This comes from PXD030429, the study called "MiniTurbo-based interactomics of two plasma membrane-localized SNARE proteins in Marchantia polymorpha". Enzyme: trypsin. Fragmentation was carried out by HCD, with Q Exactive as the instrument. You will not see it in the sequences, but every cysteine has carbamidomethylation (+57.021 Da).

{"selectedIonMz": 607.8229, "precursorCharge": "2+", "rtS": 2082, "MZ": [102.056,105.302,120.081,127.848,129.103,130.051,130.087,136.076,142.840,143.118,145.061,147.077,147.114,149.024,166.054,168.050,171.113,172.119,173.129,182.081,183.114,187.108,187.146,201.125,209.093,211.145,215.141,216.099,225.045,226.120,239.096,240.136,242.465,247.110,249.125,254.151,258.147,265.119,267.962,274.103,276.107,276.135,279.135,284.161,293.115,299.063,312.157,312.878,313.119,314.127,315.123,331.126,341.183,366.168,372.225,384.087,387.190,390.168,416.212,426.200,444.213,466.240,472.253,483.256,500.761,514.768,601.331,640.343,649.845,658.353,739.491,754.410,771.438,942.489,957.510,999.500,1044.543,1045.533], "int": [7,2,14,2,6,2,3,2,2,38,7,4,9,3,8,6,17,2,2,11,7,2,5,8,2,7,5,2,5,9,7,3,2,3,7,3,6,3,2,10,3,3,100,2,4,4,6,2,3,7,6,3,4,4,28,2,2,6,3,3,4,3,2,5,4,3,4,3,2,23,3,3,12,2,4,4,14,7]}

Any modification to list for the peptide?
No, nothing to report.

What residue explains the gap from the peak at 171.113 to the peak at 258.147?
The two peaks differ by 87.034; this matches serine (S), residue mass 87.032.

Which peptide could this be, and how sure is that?
GISGELGTQPQK [almost certain]

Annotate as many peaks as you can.
imm. E	102.056
y1-18	129.103
y1-17	130.087
a2	143.118
y1	147.114
b2	171.113
b3-18	240.136
b3	258.147
int SGE	274.103
y3	372.225
int ISGE	387.190
b5-18	426.200
b5	444.213
y4-17	483.256
y5	601.331
y6-18	640.343
y6	658.353
y7-17	754.410
y7	771.438
y9	957.510
y10	1044.543

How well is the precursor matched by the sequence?
The theoretical m/z is 607.8224, which gives an error of +0.8 ppm.

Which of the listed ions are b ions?
b2, b3 and b5.

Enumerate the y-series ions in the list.
y1, y3, y5, y6, y7, y9 and y10.

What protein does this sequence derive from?
Uncharacterized protein (AXG93_4192s1020, A0A176VXP3), residues 586 to 597; number of other genes with the same peptide: 1.